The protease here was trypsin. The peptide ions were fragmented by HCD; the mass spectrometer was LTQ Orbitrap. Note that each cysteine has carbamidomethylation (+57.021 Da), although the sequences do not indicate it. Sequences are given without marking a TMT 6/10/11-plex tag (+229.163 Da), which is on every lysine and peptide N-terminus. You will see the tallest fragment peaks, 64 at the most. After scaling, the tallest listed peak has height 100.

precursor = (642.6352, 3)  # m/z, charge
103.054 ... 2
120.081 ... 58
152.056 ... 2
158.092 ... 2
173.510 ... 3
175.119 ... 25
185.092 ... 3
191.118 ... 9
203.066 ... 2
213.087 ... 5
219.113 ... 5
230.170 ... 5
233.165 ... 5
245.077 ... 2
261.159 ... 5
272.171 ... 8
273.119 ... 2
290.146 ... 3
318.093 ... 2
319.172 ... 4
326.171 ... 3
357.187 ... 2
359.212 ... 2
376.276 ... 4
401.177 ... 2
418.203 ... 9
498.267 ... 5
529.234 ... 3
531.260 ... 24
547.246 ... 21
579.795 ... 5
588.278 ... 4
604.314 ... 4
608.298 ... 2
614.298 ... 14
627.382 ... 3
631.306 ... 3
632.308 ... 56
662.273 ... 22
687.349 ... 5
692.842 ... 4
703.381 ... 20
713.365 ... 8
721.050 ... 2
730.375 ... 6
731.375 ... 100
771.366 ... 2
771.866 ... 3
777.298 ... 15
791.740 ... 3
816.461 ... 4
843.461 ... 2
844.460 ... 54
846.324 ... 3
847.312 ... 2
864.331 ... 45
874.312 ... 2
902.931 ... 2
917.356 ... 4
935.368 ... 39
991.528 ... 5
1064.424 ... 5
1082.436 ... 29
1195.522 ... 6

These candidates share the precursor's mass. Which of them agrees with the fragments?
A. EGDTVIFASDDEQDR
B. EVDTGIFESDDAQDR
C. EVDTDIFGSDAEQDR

It is A, EGDTVIFASDDEQDR. Matched ions (b and y): 16 for A, 10 for B and 5 for C.

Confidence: confident, 99%
Fragment matches: y_1 at 175.119 | y_2 at 290.146 | y_3 at 418.203 | y_4 at 547.246 | y_5 at 662.273 | y_6 at 777.298 | y_7 at 864.331 | y_8 at 935.368 | y_9 at 1082.436 | y_10 at 1195.522 | b_1 at 359.212 | b_3 at 531.260 | b_4 at 632.308 | b_5 at 731.375 | b_6 at 844.460 | b_7 at 991.528 | y_1-NH3 at 158.092 | y_2-NH3 at 273.119 | y_3-NH3 at 401.177 | y_4-H2O at 529.234 | y_7-H2O at 846.324 | y_7-NH3 at 847.312 | y_8-H2O at 917.356 | y_9-H2O at 1064.424 | b_4-H2O at 614.298 | b_5-H2O at 713.365 | a_4 at 604.314 | a_5 at 703.381 | a_6 at 816.461 | internal FA-CO at 191.118 | internal SD at 203.066 | internal FA at 219.113 | internal IF-CO at 233.165 | internal DE at 245.077 | internal IF at 261.159 | internal SDD at 318.093 | imm. F at 120.081 | whole tag at 230.170